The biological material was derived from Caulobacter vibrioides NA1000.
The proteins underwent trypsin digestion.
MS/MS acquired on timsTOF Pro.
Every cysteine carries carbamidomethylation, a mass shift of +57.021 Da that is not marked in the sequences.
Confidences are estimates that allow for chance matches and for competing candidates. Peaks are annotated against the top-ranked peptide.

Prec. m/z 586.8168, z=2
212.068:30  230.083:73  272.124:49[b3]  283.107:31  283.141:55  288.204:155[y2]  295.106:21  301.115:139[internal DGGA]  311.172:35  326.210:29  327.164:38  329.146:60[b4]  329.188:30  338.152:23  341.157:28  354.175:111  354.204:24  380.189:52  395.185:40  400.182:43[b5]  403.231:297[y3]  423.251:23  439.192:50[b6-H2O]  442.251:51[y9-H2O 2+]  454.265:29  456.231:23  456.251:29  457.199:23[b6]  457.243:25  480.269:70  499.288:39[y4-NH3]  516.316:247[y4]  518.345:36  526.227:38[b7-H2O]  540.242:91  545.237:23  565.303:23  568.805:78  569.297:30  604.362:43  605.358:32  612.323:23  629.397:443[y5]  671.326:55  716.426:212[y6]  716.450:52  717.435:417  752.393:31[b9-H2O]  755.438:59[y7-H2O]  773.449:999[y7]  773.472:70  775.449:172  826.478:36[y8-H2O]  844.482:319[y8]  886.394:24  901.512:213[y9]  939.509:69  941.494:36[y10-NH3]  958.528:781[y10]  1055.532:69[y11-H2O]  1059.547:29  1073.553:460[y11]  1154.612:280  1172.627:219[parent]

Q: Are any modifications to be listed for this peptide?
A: No modifications to list.

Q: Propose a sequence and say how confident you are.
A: VDGGAGSLLDLR
Estimated probability: 99%